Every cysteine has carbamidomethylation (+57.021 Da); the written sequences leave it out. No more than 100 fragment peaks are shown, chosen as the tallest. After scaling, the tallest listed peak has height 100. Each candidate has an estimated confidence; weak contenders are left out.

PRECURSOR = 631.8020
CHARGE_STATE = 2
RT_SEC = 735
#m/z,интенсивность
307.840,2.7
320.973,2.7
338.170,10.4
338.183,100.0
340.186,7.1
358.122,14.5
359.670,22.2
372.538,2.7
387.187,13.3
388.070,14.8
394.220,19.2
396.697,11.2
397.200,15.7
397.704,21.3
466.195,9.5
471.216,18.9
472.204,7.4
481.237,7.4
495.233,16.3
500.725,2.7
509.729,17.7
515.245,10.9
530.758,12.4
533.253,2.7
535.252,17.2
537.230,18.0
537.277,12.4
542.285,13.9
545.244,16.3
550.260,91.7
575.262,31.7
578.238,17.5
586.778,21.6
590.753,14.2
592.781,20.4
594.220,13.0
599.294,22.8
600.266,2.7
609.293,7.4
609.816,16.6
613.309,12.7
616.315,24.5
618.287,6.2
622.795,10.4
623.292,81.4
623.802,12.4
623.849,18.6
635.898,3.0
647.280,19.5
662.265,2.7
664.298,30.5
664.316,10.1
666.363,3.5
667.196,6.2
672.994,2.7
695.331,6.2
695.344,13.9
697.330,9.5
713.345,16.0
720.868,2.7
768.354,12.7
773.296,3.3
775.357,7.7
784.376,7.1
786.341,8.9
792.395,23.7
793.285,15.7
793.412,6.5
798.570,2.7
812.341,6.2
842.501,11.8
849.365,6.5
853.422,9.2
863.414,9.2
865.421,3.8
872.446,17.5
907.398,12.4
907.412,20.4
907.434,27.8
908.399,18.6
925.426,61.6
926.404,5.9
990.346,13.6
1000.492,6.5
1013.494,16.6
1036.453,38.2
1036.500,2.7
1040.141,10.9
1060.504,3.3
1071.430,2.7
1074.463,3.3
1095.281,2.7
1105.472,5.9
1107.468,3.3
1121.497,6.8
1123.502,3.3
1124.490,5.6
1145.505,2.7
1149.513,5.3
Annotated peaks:
mz,ion
338.170,b3-H2O
338.183,y2
396.697,y6++
471.216,b4
509.729,y8-H2O++
550.260,y4
599.294,b5
622.795,precursor-H2O++
623.292,precursor-NH3++
647.280,y5-NH3
664.298,y5
695.331,b6-H2O
713.345,b6
792.395,y6
907.412,b8-H2O
907.434,y7
908.399,b8-NH3
925.426,b8
1036.453,y8
1105.472,y9-H2O
1123.502,y9
Suggested sequence: (+26.02)-ISEDKNPDYR - uncertain

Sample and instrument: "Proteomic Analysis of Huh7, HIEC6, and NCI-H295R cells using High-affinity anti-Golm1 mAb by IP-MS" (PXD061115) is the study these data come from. The analysed material came from Homo sapiens. The sample: strain: HIEC-6; treatment: anti-Golm1 (GP73) antibody pull-down; extract: immunoprecipitation. The protease here was trypsin. Instrument used: Bruker Daltonics timsTOF series.